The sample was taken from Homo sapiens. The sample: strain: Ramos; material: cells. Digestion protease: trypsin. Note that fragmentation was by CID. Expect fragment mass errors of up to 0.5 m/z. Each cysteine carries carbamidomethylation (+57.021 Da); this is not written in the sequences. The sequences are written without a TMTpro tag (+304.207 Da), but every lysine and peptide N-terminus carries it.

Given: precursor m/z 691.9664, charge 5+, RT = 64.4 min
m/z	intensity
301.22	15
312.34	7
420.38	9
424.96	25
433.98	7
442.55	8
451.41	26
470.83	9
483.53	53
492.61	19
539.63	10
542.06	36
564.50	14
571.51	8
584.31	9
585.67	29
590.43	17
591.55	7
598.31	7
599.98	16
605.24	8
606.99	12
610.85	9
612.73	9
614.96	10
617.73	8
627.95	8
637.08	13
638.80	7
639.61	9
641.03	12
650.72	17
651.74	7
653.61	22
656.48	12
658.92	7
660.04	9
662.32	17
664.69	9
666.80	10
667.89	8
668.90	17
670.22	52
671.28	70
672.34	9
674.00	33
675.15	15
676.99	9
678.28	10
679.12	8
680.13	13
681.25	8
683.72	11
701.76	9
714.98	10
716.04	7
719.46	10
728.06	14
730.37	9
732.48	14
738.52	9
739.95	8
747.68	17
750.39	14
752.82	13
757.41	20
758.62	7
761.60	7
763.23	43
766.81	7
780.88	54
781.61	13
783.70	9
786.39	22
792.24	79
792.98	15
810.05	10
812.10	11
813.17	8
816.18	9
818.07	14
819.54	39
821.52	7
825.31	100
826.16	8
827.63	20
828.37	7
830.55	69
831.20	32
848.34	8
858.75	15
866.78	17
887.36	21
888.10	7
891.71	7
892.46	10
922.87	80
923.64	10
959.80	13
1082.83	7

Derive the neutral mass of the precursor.
A neutral mass of 3454.796 Da follows from (m/z − 1.00728) × 5.

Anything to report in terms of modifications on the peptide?
No.

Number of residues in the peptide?
A total of 23 residues.

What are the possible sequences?
EFTTTVVSCCPAELQTEGSNGKK, 95%

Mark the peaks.
451.41 y1, 571.51 y5^2+, 763.23 y15^3+, 792.24 y16^3+, 825.31 y17^3+

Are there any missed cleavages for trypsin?
1 left uncut: after K22.